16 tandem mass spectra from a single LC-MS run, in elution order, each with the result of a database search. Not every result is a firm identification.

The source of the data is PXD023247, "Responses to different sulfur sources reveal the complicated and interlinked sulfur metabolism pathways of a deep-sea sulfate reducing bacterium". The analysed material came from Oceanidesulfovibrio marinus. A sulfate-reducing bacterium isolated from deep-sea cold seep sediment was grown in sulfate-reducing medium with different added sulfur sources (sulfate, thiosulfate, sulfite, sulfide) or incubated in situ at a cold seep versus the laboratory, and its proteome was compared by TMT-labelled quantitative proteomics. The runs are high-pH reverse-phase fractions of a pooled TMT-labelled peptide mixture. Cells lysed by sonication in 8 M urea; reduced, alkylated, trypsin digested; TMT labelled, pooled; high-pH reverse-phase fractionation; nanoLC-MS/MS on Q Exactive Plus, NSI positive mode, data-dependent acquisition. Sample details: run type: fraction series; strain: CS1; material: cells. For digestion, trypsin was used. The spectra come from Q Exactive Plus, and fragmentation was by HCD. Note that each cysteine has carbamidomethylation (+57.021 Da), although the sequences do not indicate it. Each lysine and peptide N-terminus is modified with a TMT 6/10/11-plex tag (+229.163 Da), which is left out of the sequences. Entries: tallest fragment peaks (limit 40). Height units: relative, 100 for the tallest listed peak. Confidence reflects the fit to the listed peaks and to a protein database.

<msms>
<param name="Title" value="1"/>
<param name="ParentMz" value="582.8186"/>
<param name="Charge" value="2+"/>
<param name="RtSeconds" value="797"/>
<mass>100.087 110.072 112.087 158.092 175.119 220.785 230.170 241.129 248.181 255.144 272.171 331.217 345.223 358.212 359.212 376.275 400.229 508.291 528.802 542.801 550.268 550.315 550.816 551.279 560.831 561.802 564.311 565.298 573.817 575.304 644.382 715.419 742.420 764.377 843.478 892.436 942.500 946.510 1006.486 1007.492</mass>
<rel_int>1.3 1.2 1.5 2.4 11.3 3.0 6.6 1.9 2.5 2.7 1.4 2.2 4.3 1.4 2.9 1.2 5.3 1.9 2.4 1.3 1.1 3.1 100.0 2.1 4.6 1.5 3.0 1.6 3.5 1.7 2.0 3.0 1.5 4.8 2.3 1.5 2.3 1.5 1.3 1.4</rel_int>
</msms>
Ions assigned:
175.119	y(1)
359.212	b(1)
644.382	b(4)
715.419	b(5)
843.478	b(6)
158.092	y(1)-NH3
742.420	y(7)-CH4SO
331.217	a(1)
550.816	p-CH4SO(2+)
112.087	imm. R-NH3
230.170	intact tag
Possible peptides:
#1 ELTAAQM(ox)R	80%

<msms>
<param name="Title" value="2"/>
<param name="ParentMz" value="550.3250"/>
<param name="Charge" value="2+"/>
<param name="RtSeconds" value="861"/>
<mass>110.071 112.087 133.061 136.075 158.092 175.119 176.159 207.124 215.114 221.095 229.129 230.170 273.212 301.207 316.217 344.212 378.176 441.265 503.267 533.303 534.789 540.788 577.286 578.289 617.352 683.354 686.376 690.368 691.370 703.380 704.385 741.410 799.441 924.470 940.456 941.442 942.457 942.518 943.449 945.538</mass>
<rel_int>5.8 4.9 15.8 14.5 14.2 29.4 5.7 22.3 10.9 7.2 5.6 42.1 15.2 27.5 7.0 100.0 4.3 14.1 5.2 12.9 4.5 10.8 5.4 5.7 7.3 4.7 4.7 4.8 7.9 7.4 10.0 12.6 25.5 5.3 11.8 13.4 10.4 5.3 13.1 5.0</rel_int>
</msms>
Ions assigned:
175.119	y(1)
799.441	y(8)
301.207	b(1)
741.410	b(6)
158.092	y(1)-NH3
229.129	y(2)-NH3
273.212	a(1)
112.087	imm. R-NH3
230.170	intact tag
Possible peptides:
#1 APSAGQIAR	60%

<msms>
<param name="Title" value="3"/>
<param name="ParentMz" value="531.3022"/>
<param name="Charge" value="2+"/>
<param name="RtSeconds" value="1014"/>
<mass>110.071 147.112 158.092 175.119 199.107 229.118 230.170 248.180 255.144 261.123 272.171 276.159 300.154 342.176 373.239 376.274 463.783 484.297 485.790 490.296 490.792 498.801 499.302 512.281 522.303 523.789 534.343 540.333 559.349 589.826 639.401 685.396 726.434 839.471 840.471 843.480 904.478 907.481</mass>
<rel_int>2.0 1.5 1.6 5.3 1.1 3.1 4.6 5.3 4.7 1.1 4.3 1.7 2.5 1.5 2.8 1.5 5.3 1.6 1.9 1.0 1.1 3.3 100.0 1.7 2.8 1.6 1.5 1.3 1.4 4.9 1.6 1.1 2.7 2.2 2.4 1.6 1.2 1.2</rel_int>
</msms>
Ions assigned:
175.119	y(1)
272.171	y(2)
685.396	y(6)
158.092	y(1)-NH3
255.144	y(2)-NH3
342.176	y(3)-NH3
540.333	b(3)-CH4SO
639.401	b(4)-CH4SO
726.434	b(5)-CH4SO
499.302	p-CH4SO(2+)
522.303	p-H2O(2+)
230.170	intact tag
Possible peptides:
#1 M(ox)NLVSPR	90%
Mods: oxidation on M1
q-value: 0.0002

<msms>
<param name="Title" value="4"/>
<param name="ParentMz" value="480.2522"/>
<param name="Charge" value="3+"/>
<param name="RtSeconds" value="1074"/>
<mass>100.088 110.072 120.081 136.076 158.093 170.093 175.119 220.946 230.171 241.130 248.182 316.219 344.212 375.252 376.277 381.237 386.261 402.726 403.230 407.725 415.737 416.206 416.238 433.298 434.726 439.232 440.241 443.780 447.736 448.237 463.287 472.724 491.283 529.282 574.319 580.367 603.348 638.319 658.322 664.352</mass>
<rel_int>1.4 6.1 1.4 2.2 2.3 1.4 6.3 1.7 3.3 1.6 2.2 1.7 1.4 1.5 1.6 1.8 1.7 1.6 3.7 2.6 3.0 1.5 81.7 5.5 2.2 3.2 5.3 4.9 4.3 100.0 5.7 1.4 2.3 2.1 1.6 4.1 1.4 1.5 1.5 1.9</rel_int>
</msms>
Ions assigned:
376.277	y(1)
433.298	y(2)
580.367	y(3)
529.282	b(3)-CH4SO
658.322	b(4)-CH4SO
110.072	imm. H
120.081	imm. F
230.171	intact tag
Possible peptides:
#1 TM(ox)DEHFGK	90%
Mods: oxidation on M2
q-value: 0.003

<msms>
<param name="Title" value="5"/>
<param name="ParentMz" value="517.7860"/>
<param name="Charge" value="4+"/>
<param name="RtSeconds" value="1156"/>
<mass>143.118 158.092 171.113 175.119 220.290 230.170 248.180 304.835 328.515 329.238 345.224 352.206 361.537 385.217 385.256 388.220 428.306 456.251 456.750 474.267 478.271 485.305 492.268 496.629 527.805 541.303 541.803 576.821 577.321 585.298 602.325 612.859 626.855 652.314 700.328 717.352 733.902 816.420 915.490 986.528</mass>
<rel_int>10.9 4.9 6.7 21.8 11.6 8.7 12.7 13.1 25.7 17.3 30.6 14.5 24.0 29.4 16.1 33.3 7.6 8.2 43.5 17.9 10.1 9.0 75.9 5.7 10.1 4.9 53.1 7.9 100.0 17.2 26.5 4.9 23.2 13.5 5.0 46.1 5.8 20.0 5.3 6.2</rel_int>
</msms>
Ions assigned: -
Possible peptides: none found

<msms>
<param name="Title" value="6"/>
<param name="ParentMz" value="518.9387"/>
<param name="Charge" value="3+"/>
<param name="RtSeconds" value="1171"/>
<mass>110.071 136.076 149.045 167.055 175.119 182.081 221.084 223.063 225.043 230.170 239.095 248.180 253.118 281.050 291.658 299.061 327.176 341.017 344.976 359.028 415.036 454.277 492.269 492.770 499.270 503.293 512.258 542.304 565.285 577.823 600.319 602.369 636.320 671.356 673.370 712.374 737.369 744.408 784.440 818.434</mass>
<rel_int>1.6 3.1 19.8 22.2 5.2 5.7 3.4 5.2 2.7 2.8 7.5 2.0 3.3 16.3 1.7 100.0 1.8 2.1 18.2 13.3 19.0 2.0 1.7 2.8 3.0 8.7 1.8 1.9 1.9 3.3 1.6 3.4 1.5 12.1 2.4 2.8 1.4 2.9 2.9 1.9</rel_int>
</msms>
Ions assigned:
175.119	y(1)
503.293	y(5)
818.434	y(8)
565.285	b(3)
636.320	b(4)
737.369	b(5)
230.170	intact tag
Possible peptides:
#1 TM(ox)SATSEVGSAIR	90%
Mods: oxidation on M2
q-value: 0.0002
Probable second peptide in the scan: GEVSAAVTVEAHR, charge 3, m/z 518.95; its peaks: y(4) 512.258, b(5) 673.370, y(6) 712.374, b(6) 744.408

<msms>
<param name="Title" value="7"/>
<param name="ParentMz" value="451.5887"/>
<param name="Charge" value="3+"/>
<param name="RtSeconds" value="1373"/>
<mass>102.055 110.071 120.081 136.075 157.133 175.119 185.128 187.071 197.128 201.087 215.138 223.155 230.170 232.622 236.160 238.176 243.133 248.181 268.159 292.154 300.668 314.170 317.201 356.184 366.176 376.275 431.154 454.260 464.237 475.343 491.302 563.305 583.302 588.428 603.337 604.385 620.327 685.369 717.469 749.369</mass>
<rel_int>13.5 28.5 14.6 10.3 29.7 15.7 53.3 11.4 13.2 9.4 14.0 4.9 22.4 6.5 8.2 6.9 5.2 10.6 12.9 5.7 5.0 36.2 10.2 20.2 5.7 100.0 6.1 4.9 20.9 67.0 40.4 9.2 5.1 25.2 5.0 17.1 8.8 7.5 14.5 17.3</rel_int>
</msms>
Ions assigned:
376.275	y(1)
491.302	y(2)
604.385	y(3)
317.201	b(1)
464.237	b(2)
563.305	b(3)
620.327	b(4)
749.369	b(5)
685.369	b(5)-CH4SO
102.055	imm. E
230.170	intact tag
Possible peptides:
#1 SM(ox)VGELDK	99%
Mods: oxidation on M2
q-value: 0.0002

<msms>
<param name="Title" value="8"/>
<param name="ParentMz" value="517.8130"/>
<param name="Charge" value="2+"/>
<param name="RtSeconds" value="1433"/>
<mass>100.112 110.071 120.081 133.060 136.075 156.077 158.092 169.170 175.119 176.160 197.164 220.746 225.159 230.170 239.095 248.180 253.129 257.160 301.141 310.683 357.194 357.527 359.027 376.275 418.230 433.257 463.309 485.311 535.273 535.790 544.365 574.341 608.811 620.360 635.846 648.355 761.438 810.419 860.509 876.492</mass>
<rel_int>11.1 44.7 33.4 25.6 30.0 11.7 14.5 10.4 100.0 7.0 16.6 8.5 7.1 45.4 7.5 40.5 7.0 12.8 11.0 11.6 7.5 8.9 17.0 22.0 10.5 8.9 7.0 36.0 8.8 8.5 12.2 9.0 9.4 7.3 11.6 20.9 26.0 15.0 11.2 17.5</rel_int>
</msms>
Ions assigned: -
Possible peptides: not identified

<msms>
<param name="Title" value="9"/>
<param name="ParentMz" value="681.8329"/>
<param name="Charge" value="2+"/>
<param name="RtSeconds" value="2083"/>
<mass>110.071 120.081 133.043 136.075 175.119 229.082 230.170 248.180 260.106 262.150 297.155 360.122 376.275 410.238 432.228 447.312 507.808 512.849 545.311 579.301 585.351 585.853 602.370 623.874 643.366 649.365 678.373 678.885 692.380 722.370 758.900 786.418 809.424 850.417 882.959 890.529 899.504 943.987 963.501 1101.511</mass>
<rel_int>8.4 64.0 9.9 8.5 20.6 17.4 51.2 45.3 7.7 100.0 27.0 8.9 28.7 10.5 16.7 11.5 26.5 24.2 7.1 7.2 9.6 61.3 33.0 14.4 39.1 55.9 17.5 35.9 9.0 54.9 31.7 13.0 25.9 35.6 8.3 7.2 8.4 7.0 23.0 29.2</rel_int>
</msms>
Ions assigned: -
Possible peptides: none found

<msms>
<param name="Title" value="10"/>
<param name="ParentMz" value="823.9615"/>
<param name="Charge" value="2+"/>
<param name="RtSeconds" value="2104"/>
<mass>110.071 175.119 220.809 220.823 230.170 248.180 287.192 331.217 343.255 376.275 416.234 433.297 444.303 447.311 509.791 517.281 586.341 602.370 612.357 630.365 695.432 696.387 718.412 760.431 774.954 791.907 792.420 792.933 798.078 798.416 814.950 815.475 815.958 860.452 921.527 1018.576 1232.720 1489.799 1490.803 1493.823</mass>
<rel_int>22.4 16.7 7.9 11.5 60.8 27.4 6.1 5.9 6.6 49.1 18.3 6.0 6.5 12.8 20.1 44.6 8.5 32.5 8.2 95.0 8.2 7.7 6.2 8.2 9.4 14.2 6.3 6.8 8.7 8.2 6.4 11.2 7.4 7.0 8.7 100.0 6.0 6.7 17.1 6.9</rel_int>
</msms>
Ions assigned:
376.275	y(1)
331.217	b(1)
444.303	b(2)
696.387	b(4)
814.950	p-H2O(2+)
110.071	imm. H
230.170	intact tag
Possible peptides:
#1 TLHDAFELDK	90%
Mods: only the fixed ones
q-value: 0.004

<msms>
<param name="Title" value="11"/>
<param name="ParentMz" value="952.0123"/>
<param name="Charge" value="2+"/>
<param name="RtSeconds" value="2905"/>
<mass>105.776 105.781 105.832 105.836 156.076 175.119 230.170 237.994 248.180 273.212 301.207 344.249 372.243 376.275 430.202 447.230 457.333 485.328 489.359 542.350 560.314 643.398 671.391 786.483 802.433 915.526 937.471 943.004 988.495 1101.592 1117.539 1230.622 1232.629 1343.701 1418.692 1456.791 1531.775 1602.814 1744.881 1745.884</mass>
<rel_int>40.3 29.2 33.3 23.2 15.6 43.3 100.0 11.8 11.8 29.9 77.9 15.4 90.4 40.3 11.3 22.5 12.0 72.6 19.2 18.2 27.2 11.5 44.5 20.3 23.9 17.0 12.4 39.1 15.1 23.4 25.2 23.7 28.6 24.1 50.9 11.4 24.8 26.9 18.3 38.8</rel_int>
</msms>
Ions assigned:
175.119	y(1)
447.230	y(4)
560.314	y(5)
786.483	y(7)
915.526	y(8)
1101.592	y(10)
1232.629	y(11)
1418.692	y(13)
1531.775	y(14)
1602.814	y(15)
301.207	b(1)
372.243	b(2)
485.328	b(3)
542.350	b(4)
671.391	b(5)
802.433	b(6)
988.495	b(8)
1117.539	b(9)
1230.622	b(10)
1343.701	b(11)
1456.791	b(12)
430.202	y(4)-NH3
273.212	a(1)
344.249	a(2)
457.333	a(3)
643.398	a(5)
943.004	p-H2O(2+)
230.170	intact tag
Possible peptides:
#1 AALGEMGEELILSGQR	99%
Mods: only the fixed ones
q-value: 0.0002

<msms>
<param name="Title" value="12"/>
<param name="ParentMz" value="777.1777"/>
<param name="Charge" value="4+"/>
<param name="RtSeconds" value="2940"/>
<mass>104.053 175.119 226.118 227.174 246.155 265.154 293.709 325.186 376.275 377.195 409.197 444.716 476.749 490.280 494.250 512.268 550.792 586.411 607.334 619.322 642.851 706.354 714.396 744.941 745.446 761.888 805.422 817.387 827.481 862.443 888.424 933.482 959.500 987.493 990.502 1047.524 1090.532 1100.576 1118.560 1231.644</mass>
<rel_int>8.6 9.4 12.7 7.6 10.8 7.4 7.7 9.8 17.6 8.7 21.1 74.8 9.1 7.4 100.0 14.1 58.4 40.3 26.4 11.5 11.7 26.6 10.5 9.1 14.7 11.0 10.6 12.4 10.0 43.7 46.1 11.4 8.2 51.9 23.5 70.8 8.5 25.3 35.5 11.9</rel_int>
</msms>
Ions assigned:
376.275	y(1)
586.411	y(3)
293.709	y(3)(2+)
714.396	b(4)
827.481	b(5)
1090.532	b(14)(2+)
104.053	imm. M
Possible peptides:
#1 INEQLMNDEEFKDDLVQPIK	90%
Mods: only the fixed ones
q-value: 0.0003
Probable second peptide in the scan: ESAQGDAVLLAGGAGVSELMAR, charge 3, m/z 777.75; its peaks: y(1) 175.119, y(2) 246.155, y(3) 377.195, y(4) 490.280, y(5) 619.322, y(6) 706.354, y(7) 805.422, b(6) 817.387, y(8) 862.443, b(7) 888.424, y(9) 933.482, b(8) 987.493, y(10) 990.502, y(11) 1047.524, b(9) 1100.576, y(12) 1118.560, y(13) 1231.644

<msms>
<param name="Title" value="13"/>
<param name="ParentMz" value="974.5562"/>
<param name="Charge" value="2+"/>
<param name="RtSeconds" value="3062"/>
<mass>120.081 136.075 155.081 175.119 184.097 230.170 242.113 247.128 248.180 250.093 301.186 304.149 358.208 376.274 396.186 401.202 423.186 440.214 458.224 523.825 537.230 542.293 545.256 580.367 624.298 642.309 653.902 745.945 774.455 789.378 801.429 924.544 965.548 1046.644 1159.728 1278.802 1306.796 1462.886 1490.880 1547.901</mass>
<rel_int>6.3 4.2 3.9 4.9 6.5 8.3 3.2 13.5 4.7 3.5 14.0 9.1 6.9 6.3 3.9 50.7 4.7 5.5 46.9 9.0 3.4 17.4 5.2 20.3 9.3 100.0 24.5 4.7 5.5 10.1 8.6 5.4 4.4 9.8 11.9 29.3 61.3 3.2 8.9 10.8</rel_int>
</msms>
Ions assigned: -
Possible peptides: no reliable match

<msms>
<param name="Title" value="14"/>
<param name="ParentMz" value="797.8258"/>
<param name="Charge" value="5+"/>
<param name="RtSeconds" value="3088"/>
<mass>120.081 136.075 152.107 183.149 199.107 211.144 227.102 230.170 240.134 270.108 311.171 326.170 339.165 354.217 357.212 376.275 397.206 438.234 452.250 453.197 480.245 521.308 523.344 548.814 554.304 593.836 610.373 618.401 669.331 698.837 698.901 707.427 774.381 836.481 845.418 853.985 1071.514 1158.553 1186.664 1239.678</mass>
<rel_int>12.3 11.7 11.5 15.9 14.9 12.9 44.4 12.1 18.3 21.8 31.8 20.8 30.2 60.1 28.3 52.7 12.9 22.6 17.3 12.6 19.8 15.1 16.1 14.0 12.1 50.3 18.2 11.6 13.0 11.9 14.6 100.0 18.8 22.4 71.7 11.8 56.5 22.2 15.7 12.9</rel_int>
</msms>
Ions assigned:
376.275	y(1)
523.344	y(2)
610.373	y(3)
707.427	y(4)
354.217	y(4)(2+)
1186.664	y(9)
593.836	y(9)(2+)
698.901	y(11)(2+)
853.985	y(15)(2+)
774.381	b(5)
845.418	b(6)
1071.514	b(8)
183.149	internal PL-CO
199.107	internal PT
211.144	internal PL
227.102	internal PE
240.134	internal APA
270.108	internal PDG
311.171	internal APAA
326.170	internal PEV
397.206	internal PEVA
453.197	internal PEPE
480.245	internal PLPDG
521.308	internal PAAAPL
120.081	imm. F
230.170	intact tag
Possible peptides:
#1 TGEEQAPEPEVAASSPVPTTAPAAAPLPDGPLPSFK	90%
Mods: only the fixed ones
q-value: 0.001

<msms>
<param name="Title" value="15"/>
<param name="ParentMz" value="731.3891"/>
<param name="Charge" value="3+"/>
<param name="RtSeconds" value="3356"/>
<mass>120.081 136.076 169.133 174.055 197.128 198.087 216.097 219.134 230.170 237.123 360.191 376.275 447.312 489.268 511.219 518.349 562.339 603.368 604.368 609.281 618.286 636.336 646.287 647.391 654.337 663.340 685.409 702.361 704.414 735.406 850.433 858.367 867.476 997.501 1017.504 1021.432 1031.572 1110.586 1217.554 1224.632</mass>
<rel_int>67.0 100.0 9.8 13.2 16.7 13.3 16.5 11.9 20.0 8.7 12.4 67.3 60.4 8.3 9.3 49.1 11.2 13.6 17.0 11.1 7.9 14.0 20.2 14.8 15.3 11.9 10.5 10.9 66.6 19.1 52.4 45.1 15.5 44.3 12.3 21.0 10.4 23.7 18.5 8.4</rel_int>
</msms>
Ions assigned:
376.275	y(1)
447.312	y(2)
518.349	y(3)
647.391	y(4)
704.414	y(5)
867.476	y(6)
489.268	b(2)
636.336	b(3)
735.406	b(4)
850.433	b(5)
997.501	b(6)
1110.586	b(7)
1224.632	b(8)
198.087	internal NT-H2O
216.097	internal NT
120.081	imm. F
136.076	imm. Y
230.170	intact tag
Possible peptides:
#1 MQFVDFLNTYGEAAK	99%
Mods: only the fixed ones
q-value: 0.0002

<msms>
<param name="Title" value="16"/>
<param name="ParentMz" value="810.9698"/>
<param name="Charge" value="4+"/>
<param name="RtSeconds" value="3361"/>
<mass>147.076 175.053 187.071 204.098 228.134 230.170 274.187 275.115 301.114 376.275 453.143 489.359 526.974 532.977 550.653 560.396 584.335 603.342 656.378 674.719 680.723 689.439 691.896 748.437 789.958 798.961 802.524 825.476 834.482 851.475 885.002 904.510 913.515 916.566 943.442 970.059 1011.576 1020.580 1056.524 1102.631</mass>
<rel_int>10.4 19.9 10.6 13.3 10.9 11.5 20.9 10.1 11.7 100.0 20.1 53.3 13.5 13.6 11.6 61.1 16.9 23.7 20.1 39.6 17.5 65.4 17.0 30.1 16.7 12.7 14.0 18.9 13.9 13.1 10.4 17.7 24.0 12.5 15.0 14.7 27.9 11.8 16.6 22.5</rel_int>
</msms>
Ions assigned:
376.275	y(1)
489.359	y(2)
560.396	y(3)
689.439	y(4)
802.524	y(5)
916.566	y(6)
1102.631	y(8)
656.378	b(7)(2+)
691.896	b(8)(2+)
748.437	b(9)(2+)
798.961	b(10)(2+)
532.977	b(10)(3+)
834.482	b(11)(2+)
885.002	b(12)(2+)
913.515	b(13)(2+)
970.059	b(14)(2+)
1020.580	b(15)(2+)
680.723	b(15)(3+)
851.475	b(20)(3+)
789.958	b(10)-H2O(2+)
825.476	b(11)-H2O(2+)
904.510	b(13)-H2O(2+)
1011.576	b(15)-H2O(2+)
187.071	internal DA
228.134	internal NL
301.114	internal GEN
230.170	intact tag
Possible peptides:
#1 KDMLHLDALTATGLTVGENLEALK	99%
Mods: only the fixed ones
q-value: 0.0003